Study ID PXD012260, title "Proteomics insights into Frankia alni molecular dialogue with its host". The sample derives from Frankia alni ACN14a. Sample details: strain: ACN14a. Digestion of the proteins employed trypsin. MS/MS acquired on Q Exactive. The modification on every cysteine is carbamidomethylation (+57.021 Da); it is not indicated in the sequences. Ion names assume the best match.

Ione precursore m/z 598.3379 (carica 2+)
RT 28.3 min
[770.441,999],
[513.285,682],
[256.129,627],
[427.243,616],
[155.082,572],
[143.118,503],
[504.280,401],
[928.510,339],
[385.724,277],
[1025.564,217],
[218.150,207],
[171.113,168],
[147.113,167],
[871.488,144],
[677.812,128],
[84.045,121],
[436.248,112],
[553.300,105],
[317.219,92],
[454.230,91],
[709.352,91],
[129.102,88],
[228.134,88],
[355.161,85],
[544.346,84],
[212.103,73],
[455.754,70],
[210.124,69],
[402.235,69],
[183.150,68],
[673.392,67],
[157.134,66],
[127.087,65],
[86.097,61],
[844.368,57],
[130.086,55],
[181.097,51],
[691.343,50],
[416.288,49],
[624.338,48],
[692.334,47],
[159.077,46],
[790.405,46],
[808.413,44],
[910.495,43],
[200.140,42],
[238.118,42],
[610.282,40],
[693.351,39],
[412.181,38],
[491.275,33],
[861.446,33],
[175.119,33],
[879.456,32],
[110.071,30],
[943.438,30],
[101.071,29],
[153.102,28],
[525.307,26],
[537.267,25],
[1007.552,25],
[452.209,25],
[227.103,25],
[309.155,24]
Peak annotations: {"147.113": "y1+", "218.150": "y2+", "317.219": "y3+", "416.288": "y4+", "544.346": "y5+", "673.392": "y6+", "770.441": "y7+", "385.724": "y7++", "871.488": "y8+", "436.248": "y8++", "928.510": "y9+", "1025.564": "y10+", "513.285": "y10++", "171.113": "b2+", "879.456": "b9+", "129.102": "y1-H2O+", "130.086": "y1-NH3+", "200.140": "y2-H2O+", "427.243": "y8-H2O++", "910.495": "y9-H2O+", "455.754": "y9-H2O++", "1007.552": "y10-H2O+", "504.280": "y10-H2O++", "153.102": "b2-H2O+", "861.446": "b9-H2O+", "143.118": "a2+", "127.087": "int. PG-CO", "155.082": "int. PG", "159.077": "int. GT", "227.103": "int. PE", "228.134": "int. QV", "238.118": "int. PGT-H2O", "256.129": "int. PGT", "355.161": "int. PEQ", "454.230": "int. PEQV", "553.300": "int. PEQVV", "610.282": "int. PGTPEQ", "624.338": "int. PEQVVA", "84.045": "E-H2O immonium", "101.071": "Q immonium"}
Best hit: AVPGTPEQVVAK
ID confidence: near certain
Runners-up: none found
Formula: C53H90N14O17
Precursor error: +0.3 ppm
Explained intensity: 86%
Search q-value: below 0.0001
Protein: Polyketide cyclase (FRAAL0496, Q0RTD0)
Position in protein: 5-16